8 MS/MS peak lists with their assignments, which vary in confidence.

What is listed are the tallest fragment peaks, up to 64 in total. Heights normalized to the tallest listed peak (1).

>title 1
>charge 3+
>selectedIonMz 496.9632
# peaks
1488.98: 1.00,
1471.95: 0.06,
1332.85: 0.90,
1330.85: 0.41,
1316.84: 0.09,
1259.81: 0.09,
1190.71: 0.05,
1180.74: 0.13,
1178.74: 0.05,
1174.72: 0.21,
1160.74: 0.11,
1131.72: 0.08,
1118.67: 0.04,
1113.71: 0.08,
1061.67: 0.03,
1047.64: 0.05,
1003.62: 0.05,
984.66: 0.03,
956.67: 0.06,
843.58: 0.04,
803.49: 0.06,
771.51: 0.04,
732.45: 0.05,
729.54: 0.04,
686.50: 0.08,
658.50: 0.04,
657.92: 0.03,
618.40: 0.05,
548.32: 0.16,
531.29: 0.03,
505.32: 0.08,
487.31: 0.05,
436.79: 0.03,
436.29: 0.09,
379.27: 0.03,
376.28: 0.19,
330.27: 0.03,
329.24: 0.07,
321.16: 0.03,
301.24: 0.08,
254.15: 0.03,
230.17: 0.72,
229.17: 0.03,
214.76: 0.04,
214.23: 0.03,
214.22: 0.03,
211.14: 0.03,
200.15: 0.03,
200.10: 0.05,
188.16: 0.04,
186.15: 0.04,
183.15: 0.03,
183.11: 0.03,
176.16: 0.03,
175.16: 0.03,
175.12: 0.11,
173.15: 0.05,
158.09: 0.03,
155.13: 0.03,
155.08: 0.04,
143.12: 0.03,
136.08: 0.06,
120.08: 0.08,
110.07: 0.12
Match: AGAVEK[TMT6plex]GVPLYR (confidence 75%)
Annotation: 175.12 [y1], 548.32 [y4], 1061.67 [y7], 1190.71 [y8], 200.10 [b3], 158.09 [y1-NH3], 321.16 [y2-NH3], 531.29 [y4-NH3], 136.08 [Imm-Y], 230.17 [cleaved tag]

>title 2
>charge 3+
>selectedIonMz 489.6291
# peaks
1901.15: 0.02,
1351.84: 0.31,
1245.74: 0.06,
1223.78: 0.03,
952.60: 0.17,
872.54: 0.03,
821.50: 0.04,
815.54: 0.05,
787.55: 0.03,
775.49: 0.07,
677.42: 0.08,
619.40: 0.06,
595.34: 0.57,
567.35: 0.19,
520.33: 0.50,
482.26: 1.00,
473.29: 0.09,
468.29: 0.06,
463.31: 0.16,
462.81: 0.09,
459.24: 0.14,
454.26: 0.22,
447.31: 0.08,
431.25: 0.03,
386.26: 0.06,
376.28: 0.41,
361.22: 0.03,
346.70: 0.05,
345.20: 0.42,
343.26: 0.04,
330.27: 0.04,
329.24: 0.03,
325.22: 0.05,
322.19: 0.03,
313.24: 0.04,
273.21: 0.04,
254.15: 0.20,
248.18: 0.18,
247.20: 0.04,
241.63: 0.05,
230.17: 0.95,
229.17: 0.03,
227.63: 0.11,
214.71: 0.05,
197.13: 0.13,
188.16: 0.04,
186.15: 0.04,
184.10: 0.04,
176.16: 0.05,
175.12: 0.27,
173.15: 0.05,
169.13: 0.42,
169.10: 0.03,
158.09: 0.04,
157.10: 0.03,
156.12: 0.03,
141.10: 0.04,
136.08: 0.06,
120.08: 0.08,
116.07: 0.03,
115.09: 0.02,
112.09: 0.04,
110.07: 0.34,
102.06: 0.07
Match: [TMT6plex]-DHIPVGVGSK[TMT6plex] (confidence 99%)
Modifications: a TMT 6/10/11-plex tag on the N-terminus and a TMT 6/10/11-plex tag on K10
Source protein: RNA-splicing ligase RtcB homolog (RTCB, Q9Y3I0)
Residues: 149-158
Organism: Homo sapiens
Annotation: 376.28 [y1], 463.31 [y2], 520.33 [y3], 619.40 [y4], 775.49 [y6], 872.54 [y7], 345.20 [b1], 482.26 [b2], 241.63 [b2^2], 595.34 [b3], 346.70 [b4^2], 454.26 [a2], 567.35 [a3], 157.10 [VG internal], 169.13 [PV-CO internal], 197.13 [PV internal], 254.15 [PVG internal], 110.07 [Imm-H], 230.17 [cleaved tag]

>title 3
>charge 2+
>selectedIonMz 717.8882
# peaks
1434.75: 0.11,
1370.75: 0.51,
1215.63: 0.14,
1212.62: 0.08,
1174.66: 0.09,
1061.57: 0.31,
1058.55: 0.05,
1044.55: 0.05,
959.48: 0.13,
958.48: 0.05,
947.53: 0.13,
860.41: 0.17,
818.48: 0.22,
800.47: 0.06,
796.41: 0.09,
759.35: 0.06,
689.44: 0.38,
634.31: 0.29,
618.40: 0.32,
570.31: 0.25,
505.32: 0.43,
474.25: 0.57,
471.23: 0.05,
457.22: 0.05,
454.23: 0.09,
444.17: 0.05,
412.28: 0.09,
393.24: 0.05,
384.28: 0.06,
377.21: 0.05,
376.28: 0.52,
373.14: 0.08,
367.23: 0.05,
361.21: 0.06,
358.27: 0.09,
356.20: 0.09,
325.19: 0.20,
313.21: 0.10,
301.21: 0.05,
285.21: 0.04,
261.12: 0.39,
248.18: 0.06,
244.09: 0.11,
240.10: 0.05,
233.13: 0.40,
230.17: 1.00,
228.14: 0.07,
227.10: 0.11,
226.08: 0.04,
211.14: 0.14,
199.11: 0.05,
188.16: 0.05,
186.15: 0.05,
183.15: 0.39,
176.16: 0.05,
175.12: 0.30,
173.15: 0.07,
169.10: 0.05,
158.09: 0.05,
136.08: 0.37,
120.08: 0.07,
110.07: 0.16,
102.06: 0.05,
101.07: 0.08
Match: YPINEEALEK[TMT6plex] (confidence 99%)
Modifications: a TMT 6/10/11-plex tag on K10
Source protein: 1-phosphatidylinositol 4,5-bisphosphate phosphodiesterase gamma-1 (PLCG1, P19174)
Residues: 754-763
Organism: Homo sapiens
Annotation: 376.28 [y1], 505.32 [y2], 618.40 [y3], 689.44 [y4], 818.48 [y5], 947.53 [y6], 1061.57 [y7], 1174.66 [y8], 261.12 [b2], 358.27 [y1-H2O], 800.47 [y5-H2O], 1044.55 [y7-NH3], 356.20 [b3-H2O], 471.23 [b4-NH3], 233.13 [a2], 325.19 [PIN internal], 373.14 [NEE internal], 444.17 [NEEA internal], 454.23 [PINE internal], 102.06 [Imm-E], 136.08 [Imm-Y], 230.17 [cleaved tag]

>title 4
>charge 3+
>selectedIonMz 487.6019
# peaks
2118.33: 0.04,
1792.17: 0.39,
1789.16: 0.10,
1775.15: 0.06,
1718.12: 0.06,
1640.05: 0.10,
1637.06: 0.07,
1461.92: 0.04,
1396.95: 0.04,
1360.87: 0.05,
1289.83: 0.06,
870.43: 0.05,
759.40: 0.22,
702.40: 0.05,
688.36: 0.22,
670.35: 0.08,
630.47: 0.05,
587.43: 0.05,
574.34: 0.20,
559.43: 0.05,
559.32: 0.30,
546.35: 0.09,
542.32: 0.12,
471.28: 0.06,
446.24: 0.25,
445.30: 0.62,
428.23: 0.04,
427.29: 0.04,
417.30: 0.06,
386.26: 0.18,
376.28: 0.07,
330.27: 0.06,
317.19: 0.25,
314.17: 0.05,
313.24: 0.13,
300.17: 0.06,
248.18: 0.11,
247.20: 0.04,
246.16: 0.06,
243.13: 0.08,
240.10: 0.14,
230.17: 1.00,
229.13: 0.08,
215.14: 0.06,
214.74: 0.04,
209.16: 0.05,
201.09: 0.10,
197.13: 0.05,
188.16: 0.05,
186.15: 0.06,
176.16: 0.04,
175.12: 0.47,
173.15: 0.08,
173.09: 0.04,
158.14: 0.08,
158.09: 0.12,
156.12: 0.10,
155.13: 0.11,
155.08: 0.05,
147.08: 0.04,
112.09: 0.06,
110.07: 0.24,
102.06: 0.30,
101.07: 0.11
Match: SK[TMT6plex]EQAELEAAR (confidence 99%)
Modifications: a TMT 6/10/11-plex tag on K2
Source protein: Plectin (PLEC, Q15149)
Residues: 2098-2108
Organism: Homo sapiens
Annotation: 175.12 [y1], 246.16 [y2], 317.19 [y3], 446.24 [y4], 559.32 [y5], 688.36 [y6], 759.40 [y7], 445.30 [b2], 574.34 [b3], 702.40 [b4], 158.09 [y1-NH3], 229.13 [y2-NH3], 300.17 [y3-NH3], 428.23 [y4-H2O], 670.35 [y6-H2O], 870.43 [y8-NH3], 427.29 [b2-H2O], 417.30 [a2], 546.35 [a3], 314.17 [AEL internal], 101.07 [Imm-Q], 102.06 [Imm-E], 112.09 [Imm-R-NH3], 230.17 [cleaved tag]

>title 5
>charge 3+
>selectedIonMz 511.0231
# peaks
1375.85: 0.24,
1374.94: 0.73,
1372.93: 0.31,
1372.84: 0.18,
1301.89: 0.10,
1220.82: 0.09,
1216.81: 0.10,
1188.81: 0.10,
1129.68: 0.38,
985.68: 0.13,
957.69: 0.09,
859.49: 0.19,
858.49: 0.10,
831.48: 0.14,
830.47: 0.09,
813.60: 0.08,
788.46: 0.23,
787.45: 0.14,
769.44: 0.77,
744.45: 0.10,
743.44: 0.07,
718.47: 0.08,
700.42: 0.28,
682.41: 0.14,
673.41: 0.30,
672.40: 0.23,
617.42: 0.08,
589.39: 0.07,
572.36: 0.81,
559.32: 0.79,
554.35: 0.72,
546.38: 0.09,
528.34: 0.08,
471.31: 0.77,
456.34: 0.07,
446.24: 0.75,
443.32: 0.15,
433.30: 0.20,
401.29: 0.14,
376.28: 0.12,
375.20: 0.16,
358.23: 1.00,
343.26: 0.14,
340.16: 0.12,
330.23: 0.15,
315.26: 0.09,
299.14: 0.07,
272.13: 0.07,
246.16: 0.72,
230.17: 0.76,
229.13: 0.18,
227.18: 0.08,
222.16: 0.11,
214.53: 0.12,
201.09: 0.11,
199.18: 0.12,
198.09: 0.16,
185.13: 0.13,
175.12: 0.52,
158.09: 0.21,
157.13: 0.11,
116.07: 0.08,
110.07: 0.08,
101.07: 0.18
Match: [TMT6plex]-LLK[TMT6plex]TAIGK[TMT6plex] (confidence 90%)
Modifications: a TMT 6/10/11-plex tag on the N-terminus, a TMT 6/10/11-plex tag on K3 and a TMT 6/10/11-plex tag on K8
Source protein: Alpha-enolase (ENO1, P06733)
Residues: 226-233
Organism: Homo sapiens
Annotation: 376.28 [y1], 433.30 [y2], 546.38 [y3], 617.42 [y4], 718.47 [y5], 1188.81 [y7], 343.26 [b1], 456.34 [b2], 813.60 [b3], 985.68 [b5], 315.26 [a1], 957.69 [a5], 230.17 [cleaved tag]

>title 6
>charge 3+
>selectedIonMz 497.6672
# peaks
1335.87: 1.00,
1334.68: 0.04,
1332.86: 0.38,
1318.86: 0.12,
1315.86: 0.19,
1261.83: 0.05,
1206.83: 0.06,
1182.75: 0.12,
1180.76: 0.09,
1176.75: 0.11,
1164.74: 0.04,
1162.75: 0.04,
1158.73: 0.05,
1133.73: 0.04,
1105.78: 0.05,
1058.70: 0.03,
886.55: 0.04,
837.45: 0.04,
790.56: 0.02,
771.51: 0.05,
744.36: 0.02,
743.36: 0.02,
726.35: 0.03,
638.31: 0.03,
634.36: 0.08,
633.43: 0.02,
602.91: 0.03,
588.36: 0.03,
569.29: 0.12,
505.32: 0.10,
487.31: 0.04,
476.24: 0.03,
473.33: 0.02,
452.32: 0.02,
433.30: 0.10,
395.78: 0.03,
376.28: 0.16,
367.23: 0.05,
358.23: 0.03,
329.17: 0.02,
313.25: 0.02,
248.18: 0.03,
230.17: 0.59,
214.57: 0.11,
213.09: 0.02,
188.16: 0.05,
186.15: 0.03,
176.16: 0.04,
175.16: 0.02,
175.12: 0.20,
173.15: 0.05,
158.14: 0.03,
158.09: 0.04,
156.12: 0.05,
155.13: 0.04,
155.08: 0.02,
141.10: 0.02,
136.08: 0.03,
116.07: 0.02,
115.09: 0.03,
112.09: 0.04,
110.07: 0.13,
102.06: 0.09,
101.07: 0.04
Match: ETK[TMT6plex]IK[TMT6plex]GK[TMT6plex] (confidence 50%)
Annotation: 376.28 [y1], 433.30 [y2], 790.56 [y3], 395.78 [y3^2], 452.32 [y4^2], 588.36 [b3], 1058.70 [b5], 213.09 [b2-H2O], 102.06 [a1], 230.17 [cleaved tag]

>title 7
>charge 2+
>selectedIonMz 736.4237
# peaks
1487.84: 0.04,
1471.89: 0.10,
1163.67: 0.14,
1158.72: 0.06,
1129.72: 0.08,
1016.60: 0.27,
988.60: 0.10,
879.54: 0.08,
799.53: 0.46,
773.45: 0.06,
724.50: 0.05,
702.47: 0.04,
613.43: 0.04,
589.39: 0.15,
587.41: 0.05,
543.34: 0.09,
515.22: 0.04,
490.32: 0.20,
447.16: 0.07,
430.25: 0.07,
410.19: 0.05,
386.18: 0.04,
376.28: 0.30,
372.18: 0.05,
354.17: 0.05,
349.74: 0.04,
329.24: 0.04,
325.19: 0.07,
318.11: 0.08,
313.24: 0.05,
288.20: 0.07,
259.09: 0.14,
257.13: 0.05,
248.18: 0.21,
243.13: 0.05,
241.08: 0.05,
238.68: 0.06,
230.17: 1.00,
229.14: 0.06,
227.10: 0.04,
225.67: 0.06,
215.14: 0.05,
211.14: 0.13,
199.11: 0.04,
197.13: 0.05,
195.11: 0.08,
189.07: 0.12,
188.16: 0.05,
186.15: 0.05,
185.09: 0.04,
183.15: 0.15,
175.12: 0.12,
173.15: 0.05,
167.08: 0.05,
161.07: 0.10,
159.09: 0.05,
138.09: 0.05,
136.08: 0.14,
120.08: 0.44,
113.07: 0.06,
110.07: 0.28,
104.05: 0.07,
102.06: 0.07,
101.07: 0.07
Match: GMEELIPLVNK[TMT6plex] (confidence 99%)
Modifications: a TMT 6/10/11-plex tag on K11
Source protein: Dynamin-2 (DNM2, P50570)
Residues: 5-15
Organism: Homo sapiens
Annotation: 376.28 [y1], 490.32 [y2], 589.39 [y3], 702.47 [y4], 799.53 [y5], 189.07 [b2], 318.11 [b3], 447.16 [b4], 161.07 [a2], 354.17 [EEL-H2O internal], 372.18 [EEL internal], 102.06 [Imm-E], 104.05 [Imm-M], 230.17 [cleaved tag]

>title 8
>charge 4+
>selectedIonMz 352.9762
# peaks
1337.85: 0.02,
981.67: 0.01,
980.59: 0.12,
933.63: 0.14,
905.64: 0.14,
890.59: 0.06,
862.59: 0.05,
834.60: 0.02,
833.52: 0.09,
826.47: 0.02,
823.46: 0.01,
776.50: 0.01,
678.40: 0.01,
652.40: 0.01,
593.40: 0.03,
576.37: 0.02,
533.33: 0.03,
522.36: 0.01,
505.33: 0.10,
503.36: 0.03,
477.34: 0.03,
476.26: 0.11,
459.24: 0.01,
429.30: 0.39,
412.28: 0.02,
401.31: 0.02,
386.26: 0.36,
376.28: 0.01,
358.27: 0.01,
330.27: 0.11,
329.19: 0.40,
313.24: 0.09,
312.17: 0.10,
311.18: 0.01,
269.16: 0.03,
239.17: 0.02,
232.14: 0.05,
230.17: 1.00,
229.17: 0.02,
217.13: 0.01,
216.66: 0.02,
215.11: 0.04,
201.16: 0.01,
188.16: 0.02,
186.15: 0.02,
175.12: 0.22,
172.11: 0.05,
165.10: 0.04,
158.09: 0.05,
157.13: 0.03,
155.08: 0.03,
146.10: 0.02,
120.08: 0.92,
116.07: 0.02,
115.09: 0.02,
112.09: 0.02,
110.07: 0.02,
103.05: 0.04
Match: AK[TMT6plex]FK[TMT6plex]FPGR (confidence 99%)
Modifications: a TMT 6/10/11-plex tag on K2 and a TMT 6/10/11-plex tag on K4
Annotation: 175.12 [y1], 232.14 [y2], 329.19 [y3], 165.10 [y3^2], 476.26 [y4], 833.52 [y5], 980.59 [y6], 1337.85 [y7], 429.30 [b2], 576.37 [b3], 933.63 [b4], 158.09 [y1-NH3], 215.11 [y2-NH3], 311.18 [y3-H2O], 312.17 [y3-NH3], 459.24 [y4-NH3], 412.28 [b2-NH3], 401.31 [a2], 905.64 [a4], 155.08 [PG internal], 477.34 [K[TMT6plex]F-CO internal], 505.33 [K[TMT6plex]F internal], 652.40 [FK[TMT6plex]F internal], 862.59 [K[TMT6plex]FK[TMT6plex] internal], 112.09 [Imm-R-NH3], 120.08 [Imm-F], 230.17 [cleaved tag]

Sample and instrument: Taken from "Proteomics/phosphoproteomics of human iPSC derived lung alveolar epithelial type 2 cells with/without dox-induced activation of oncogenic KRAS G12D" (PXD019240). Biological source: Homo sapiens. Digestion: trypsin. The mass spectrometer was Q Exactive HF-X. Multiply charged fragments may be listed at their singly charged m/z, since the data were charge-deconvoluted.